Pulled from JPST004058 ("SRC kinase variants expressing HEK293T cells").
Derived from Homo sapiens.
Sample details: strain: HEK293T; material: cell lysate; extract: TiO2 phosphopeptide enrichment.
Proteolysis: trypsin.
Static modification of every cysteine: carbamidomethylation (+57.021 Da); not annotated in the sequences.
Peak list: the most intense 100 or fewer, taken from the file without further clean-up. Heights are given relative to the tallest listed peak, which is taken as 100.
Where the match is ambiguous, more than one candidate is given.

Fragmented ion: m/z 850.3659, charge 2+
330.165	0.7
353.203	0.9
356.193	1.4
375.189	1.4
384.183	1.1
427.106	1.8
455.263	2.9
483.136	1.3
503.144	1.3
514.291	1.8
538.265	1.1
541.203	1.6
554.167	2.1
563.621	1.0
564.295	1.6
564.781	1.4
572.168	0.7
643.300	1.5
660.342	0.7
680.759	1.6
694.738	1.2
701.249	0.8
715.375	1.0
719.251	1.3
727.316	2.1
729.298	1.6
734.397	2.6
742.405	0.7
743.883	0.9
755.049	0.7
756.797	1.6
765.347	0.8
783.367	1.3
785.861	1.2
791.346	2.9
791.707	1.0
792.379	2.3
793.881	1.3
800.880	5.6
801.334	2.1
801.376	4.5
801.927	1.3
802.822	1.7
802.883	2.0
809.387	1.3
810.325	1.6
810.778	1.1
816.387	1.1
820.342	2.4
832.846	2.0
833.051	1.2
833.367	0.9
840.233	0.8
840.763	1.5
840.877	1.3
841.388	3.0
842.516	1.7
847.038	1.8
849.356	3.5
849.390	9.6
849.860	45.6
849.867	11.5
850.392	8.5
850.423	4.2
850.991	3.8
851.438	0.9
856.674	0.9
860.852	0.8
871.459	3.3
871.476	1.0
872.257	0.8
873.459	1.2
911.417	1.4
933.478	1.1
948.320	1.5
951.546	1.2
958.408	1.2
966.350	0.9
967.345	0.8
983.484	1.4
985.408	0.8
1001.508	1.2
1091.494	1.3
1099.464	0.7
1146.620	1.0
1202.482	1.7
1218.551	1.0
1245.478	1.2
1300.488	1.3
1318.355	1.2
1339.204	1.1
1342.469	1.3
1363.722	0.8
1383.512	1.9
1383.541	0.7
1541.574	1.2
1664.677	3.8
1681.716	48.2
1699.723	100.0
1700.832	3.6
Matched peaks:
564.295  y4
734.397  y6
871.459  y7
564.781  y9 2+
572.168  b4
966.350  b7
660.342  y5-NH3
983.484  y8-NH3
483.136  b3-H2O
554.167  b4-H2O
948.320  b7-H2O
1699.723  p
967.345  b7 13C
Ranking:
1. EQY(ph)AQEHGLNFQR, 0.90
Elemental formula: C70H103N22O26P; Monoisotopic mass: 1698.7151 Da; Precursor error: +1.2 ppm; Explained intensity: 32%; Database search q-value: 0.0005; Source protein: Phosphomevalonate kinase (PMVK, Q15126); Organism: Homo sapiens